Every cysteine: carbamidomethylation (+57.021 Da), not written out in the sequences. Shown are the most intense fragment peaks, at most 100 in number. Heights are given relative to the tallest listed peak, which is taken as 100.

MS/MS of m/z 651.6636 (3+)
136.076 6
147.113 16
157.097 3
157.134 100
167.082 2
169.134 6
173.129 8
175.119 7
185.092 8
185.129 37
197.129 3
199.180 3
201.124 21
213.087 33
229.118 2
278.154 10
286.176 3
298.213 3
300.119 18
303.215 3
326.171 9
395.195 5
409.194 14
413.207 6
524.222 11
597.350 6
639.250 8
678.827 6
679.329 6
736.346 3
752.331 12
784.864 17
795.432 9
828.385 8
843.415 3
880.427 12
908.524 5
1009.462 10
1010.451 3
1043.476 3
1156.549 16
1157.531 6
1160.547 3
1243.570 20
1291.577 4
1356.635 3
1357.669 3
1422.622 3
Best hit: AILSPDLSFEKLDDMMK
Conf.: confident, 99%
Also possible: none close
PTMs: none | Monoisotopic mass: 1951.9635 Da | Intensity explained: 82% | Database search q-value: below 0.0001 | Observed mass: 1951.969 Da
Peak assignments:
- 147.113: y1
- 157.097: internal SP-28
- 157.134: a2
- 167.082: internal SP-18
- 173.129: internal LS-28
- 185.092: internal SP
- 185.129: b2
- 201.124: internal LS
- 213.087: internal PD
- 229.118: internal DL
- 278.154: y2
- 298.213: b3
- 300.119: internal SPD
- 326.171: internal PDL
- 409.194: y3
- 524.222: y4
- 639.250: y5
- 678.827: y11(2+)
- 679.329: y11(2+) isotope
- 736.346: y12(2+)
- 752.331: y6
- 784.864: y13(2+)
- 828.385: y14(2+)
- 880.427: y7
- 1009.462: y8
- 1156.549: y9
- 1243.570: y10
- 1356.635: y11

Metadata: The biological material was derived from Toxoplasma gondii RH. The enzyme used for digestion was trypsin. Instrument for these spectra: Q Exactive.